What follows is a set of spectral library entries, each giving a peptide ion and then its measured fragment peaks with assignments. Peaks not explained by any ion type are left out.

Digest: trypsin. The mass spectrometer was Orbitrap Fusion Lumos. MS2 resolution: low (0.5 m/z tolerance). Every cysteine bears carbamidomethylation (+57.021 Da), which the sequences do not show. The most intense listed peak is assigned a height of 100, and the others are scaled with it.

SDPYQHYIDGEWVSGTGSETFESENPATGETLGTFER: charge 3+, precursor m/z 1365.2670
1278.79  100 [y12]
1009.67  37 [y9]
1392.80  35 [y13]
1110.72  34 [y10]
1590.78  33 [b13]
1608.85  30 [y15]
1305.65  26 [b11]
1491.73  19 [b12]
609.49  18 [y5]
823.61  17 [y7]
1737.84  16 [y16]
1119.63  14 [b9]
1181.75  14 [y11]
1521.81  13 [y14]
1004.62  13 [b8]
891.55  12 [b7]
1260.75  10 [y12-H2O]
1884.93  9 [y17]
722.61  9 [y6]
640.10  8 [y12^2]
1677.81  8 [b14 or b31-H2O^2]
952.65  7 [y8]
1985.96  7 [y18]
1659.79  7 [b14-H2O]
728.47  6 [b6]
1374.78  6 [y13-H2O]
1719.86  5 [y16-H2O]
451.45  5 [y3]
1503.79  5 [y14-H2O]
1572.78  5 [b13-H2O]
1835.86  4 [b16]
1176.66  4 [b10]
552.45  4 [y4]
1234.80  4 [b22-H2O^2]
1817.84  3 [b16-H2O]
991.66  3 [y9-H2O]
1163.68  3 [y11-H2O]
700.47  3 [a6]
746.69  3 [b12^2]
863.57  3 [a7]
Match probability: 0.99

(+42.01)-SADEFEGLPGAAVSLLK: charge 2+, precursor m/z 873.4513
855.55  100 [y9]
1025.61  31 [y11]
445.13  27 [b4]
316.08  20 [b3]
1154.79  18 [y12]
592.28  14 [b5]
1301.85  11 [y13]
460.27  9 [y4]
968.67  8 [y10]
721.24  7 [b6]
559.37  6 [y5]
778.34  6 [b7]
427.23  5 [b4-H2O]
574.23  5 [b5-H2O]
630.57  4 [y6]
417.23  4 [a4]
837.48  4 [y9-H2O]
1136.75  4 [y12-H2O]
703.38  4 [b6-H2O]
701.47  3 [y7]
758.59  3 [y8]
373.33  2 [y3]
183.13  2 [b2-H2O]
Match probability: 0.99

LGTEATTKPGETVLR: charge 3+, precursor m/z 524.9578
771.44  100 [y7]
730.66  97 [y14^2]
586.96  75 [y11^2]
651.64  41 [y12^2]
519.39  35 [precursor-H2O^3]
702.14  33 [y13^2]
721.60  33 [y14-H2O^2]
386.45  20 [y7^2]
551.38  17 [y10^2]
642.45  13 [y12-H2O^2]
578.11  13 [y11-H2O^2]
899.53  11 [y8 or b9]
450.34  11 [y8^2 or b9^2]
674.45  10 [y6]
1000.60  10 [y9]
500.78  9 [y9^2]
1101.64  6 [y10]
488.46  5 [y4]
272.23  5 [b3]
171.27  4 [b2]
383.28  4 [b4-H2O]
454.32  4 [b5-H2O]
543.35  4 [b11^2]
Match probability: 0.99

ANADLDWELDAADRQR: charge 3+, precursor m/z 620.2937
837.62  100 [y14^2]
688.01  67 [y11^2]
802.09  66 [y13^2]
630.49  65 [y10^2]
744.58  64 [y12^2]
894.59  17 [y15^2]
537.18  12 [y9^2]
358.83  11 [y6^2 or y9^3]
186.09  10 [b2]
472.79  7 [y8^2]
355.15  6 [b4-NH3]
716.47  6 [y6]
459.33  6 [y3]
169.05  4 [b2-NH3]
240.18  4 [b3-NH3]
831.45  3 [y7]
582.34  2 [b6-H2O]
Match probability: 0.99

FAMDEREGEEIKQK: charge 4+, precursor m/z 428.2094
681.02  100 [y11^2]
623.49  27 [y10^2]
498.14  24 [y12^3 or y4-H2O]
746.62  20 [y12^2]
521.95  13 [y13^3 or b13^3]
415.99  13 [y10^3 or y7^2]
516.43  10 [y4]
191.16  8 [a2]
403.33  8 [y3]
627.43  8 [y5-H2O]
219.19  7 [b2]
558.96  6 [y9^2]
275.24  6 [y2]
645.43  5 [y5]
1047.45  4 [b9-H2O]
Match probability: 0.99

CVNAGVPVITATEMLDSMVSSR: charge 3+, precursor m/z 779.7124
1025.48  100 [y9]
894.49  96 [y8]
1255.60  85 [y11]
601.32  74 [b6]
666.36  62 [y6]
1154.57  57 [y10]
1427.69  47 [y13]
797.42  40 [b8]
584.32  35 [b6-NH3]
349.33  33 [y3]
1326.66  33 [y12]
910.51  32 [b9]
533.04  25 [b11-H2O^2]
583.46  24 [b12-H2O^2]
860.12  24 [y16-H2O^2]
579.34  22 [y5]
232.09  22 [a2]
448.33  21 [y4]
1409.70  20 [y13-H2O]
506.48  20 [b10^2]
502.27  17 [b5]
573.35  16 [a6]
374.24  14 [b3]
698.41  13 [b7]
445.24  13 [b4]
1736.94  12 [y16]
1308.67  12 [y12-H2O]
1718.92  12 [y16-H2O]
260.17  11 [b2]
1007.45  11 [y9-H2O]
1540.84  9 [y14]
1522.82  8 [y14-H2O]
592.48  8 [b12^2]
1011.62  7 [b10]
1237.64  7 [y11-H2O]
Match probability: 0.99